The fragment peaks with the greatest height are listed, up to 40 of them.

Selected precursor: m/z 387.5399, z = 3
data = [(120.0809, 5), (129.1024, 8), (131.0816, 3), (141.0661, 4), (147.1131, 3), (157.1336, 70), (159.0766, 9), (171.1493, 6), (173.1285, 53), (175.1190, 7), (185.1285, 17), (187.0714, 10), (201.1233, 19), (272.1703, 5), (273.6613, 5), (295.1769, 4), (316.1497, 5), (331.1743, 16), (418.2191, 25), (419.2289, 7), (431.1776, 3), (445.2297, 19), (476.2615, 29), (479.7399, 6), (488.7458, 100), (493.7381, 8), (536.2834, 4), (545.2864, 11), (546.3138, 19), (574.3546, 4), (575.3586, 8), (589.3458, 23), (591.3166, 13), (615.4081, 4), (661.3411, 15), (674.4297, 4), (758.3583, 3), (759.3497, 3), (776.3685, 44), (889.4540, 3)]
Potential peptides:
1) ALSLDDKGWR (prob. 99%)
Mods: none | Molecular formula: C51H81N15O16 | Calculated monoisotopic mass: 1159.5986 Da | Precursor error: -0.6 ppm
Assignments: y1 175.1190, y3 418.2191, y4 546.3138, y4(2+) 273.6613, y5 661.3411, y5(2+) 331.1743, y6 776.3685, y7 889.4540, y7(2+) 445.2297, y8(2+) 488.7458, y9(2+) 545.2864, b2 185.1285, y6-H2O 758.3583, y8-H2O(2+) 479.7399, y9-H2O(2+) 536.2834, a2 157.1336, internal LS-CO 173.1285, internal LS 201.1233, internal SLD 316.1497, internal SLDD 431.1776

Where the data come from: Sample conditions: run type: standard. Which fragmentation method? HCD. No biological sample was used; the peptides were synthesised.